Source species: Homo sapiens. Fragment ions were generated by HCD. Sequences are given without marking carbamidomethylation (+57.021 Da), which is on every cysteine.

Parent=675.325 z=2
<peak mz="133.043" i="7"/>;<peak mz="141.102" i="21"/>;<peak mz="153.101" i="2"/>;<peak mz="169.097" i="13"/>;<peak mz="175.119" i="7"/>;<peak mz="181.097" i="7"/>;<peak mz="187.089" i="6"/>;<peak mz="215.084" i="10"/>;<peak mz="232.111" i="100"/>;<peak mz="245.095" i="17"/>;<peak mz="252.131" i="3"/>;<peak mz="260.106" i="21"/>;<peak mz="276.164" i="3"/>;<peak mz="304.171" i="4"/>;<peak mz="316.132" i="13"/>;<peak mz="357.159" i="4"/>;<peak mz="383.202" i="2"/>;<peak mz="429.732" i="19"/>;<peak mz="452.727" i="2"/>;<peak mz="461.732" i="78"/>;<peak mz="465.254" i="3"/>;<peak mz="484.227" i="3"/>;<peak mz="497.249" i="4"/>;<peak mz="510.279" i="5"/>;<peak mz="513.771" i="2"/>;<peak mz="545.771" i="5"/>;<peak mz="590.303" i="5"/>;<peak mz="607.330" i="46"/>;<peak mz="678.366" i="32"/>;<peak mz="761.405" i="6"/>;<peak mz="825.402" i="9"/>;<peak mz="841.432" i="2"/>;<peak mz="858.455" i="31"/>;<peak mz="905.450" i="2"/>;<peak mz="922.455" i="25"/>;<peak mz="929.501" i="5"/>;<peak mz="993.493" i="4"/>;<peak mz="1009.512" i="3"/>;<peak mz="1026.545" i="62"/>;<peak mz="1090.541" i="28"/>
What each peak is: y1 = 175.119, y2 = 276.164, y4 = 510.279, y5 = 607.330, y6 = 678.366, y7 = 825.402, y8 = 922.455, y8++ = 461.732, y9 = 993.493, y9++ = 497.249, y10 = 1090.541, y10++ = 545.771, b2 = 260.106, b3 = 357.159, y5-NH3 = 590.303, y7-CH4SO = 761.405, y8-CH4SO = 858.455, y8-CH4SO++ = 429.732, y8-H2O++ = 452.727, y9-CH4SO++ = 465.254, y10-CH4SO = 1026.545, a1 = 133.043, a2 = 232.111, internal PA-CO = 141.102, internal PA = 169.097, internal PM[+15.9949] = 245.095, internal APM[+15.9949] = 316.132
Peptide matches:
1. CVPAPM[+15.9949]APPHTR	confident
PTMs: oxidation on M6
Monoisotopic mass: 1348.6380 Da
Matched intensity: 92%
Cleavages seen: 9 of 11
Source protein: Mucin-5B (MUC5B, Q9HC84)
Residues: 5741-5752
Observed mass: 1348.635 Da